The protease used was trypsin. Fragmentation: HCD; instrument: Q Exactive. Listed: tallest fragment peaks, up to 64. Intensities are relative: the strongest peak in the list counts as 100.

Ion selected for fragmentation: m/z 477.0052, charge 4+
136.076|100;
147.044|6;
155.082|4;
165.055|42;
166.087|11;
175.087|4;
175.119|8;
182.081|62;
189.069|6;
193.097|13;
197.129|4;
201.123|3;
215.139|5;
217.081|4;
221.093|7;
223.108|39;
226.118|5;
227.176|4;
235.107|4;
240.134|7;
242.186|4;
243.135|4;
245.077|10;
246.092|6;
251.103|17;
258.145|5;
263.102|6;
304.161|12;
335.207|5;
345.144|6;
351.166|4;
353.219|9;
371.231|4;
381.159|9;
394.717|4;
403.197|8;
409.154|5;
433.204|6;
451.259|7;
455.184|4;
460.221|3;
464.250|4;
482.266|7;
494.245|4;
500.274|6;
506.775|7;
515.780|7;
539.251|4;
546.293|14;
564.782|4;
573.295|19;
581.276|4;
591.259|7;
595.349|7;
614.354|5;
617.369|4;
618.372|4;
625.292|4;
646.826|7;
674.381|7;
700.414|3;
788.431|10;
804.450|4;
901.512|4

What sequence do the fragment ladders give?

The precursor has m/z 477.0052 and charge 4+, which gives a neutral mass of 1903.992 Da.

y series, read from the C-terminus, starting from water plus a proton (19.018):
y1 175.119: +156.101 = R
y2 304.161: +129.042 = E
y3 433.204: +129.043 = E
y4 546.293: +113.089 = L/I
y5 674.381: +128.088 = K
y6 788.431: +114.050 = N
y7 901.512: +113.081 = L/I
End of the y ladder to MH+: 1003.49 = a gap (residues unknown)

b series read N-terminus first; origin at a proton (1.007):
b2 258.145: +257.138 = tentatively E + K, or R + T, order unknown
b3 371.231: +113.086 = L/I
b4 500.274: +129.043 = E

From b 500.274, y 901.512 and the neutral mass: 504.22 = a gap (residues unknown)

These singly charged ions give only part of the sequence: <257.138>LE<504.22>LNKLEER. Leu and Ile weigh the same, so both are written L.

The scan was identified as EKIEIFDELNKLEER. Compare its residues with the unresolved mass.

257.138 Da is EK, whose residues add up to 257.138.
504.22 Da is IFDE, whose residues add up to 504.222.
The whole peptide comes to 1903.989 Da, against 1903.992 measured.

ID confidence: confident, 99%
Peak assignments: 175.119 is y1; 240.134 is b2-H2O; 258.145 is b2; 304.161 is y2; 353.219 is b3-H2O; 371.231 is b3; 394.717 is y6^2; 433.204 is y3; 451.259 is y7^2; 482.266 is b4-H2O; 500.274 is b4; 506.775 is y8-H2O^2; 515.780 is y8^2; 546.293 is y4; 564.782 is y9-NH3^2; 573.295 is y9^2; 595.349 is b5-H2O; 646.826 is y10^2; 674.381 is y5; 788.431 is y6; 901.512 is y7